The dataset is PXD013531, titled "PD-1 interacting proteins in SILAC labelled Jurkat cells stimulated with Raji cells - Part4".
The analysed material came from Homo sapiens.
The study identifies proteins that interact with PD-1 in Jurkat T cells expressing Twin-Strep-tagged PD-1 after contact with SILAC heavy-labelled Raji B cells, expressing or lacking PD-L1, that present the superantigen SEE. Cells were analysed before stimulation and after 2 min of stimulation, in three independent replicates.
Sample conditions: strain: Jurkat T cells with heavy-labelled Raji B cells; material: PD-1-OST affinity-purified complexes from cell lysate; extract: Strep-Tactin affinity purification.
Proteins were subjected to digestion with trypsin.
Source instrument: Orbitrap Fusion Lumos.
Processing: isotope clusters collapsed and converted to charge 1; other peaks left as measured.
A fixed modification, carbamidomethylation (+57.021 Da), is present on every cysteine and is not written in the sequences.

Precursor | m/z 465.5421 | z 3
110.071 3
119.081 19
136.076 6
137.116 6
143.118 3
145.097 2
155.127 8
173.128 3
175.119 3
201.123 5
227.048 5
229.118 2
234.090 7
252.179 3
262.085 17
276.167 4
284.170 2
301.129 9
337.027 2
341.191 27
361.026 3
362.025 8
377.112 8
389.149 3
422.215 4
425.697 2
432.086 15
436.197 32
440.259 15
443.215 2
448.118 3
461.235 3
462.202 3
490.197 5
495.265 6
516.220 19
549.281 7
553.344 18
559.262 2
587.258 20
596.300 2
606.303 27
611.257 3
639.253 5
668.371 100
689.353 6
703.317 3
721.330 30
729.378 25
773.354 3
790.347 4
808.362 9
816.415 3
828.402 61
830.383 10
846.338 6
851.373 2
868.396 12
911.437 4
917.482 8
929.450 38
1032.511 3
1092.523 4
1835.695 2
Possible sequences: {"HYTNASDGLCTR": "confident, 99%"}
Modifications: only the fixed ones
Formula: C56H87N19O21S
Mass error: +0.0 ppm
Intensity explained: 27%
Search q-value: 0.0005
Residues whose order the peaks leave open: H1-Y2, T3-N4
Matched peaks: immonium H = 110.07, immonium Y = 136.08, y1 = 175.12, y2 = 276.17, b2 = 301.13, y3 = 436.20, b4 = 516.22, y4 = 549.28, a5 = 559.26, b5 = 587.26, y5 = 606.30, y6-H2O = 703.32, y6 = 721.33, y7-H2O = 790.35, y7 = 808.36, b8 = 846.34